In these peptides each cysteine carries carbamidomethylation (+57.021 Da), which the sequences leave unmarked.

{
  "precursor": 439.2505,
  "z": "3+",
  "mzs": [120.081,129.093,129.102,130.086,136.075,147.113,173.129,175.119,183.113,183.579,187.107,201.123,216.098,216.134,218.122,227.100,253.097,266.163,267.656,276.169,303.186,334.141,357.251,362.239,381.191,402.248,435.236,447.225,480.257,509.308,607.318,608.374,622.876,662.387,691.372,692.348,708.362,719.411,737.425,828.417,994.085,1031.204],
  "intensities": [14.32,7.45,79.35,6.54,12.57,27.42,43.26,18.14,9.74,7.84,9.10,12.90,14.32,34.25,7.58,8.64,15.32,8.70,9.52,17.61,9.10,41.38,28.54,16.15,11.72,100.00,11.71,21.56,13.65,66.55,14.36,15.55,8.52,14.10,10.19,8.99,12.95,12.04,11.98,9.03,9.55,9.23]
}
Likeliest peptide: KHDVVEVFSKK
Reliability: high
Alternative assignments: none
Formula: C60H98N16O17 | Mass error: +0.1 ppm | Intensity explained: 36% | Cleavages seen: 8 of 10 | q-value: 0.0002
Peaks accounted for: 120.081 imm F, 129.102 y1-H2O, 130.086 y1-NH3, 147.113 y1, 266.163 b2, 362.239 y3, 381.191 b3, 480.257 b4, 509.308 y4, 608.374 y5, 708.362 b6, 719.411 y6-H2O, 737.425 y6

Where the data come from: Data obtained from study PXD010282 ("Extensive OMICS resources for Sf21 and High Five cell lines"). Species in the dataset: Spodoptera frugiperda and Trichoplusia ni. The sample: strain: High Five; material: cells; extract: tryptic peptides, high pH reversed-phase prefractionated; method: MaxQuant Andromeda peak list, HCD FTMS. enzyme=trypsin. These are deconvoluted peaks, so an ion of higher charge, the precursor included, can appear at its 1+ m/z.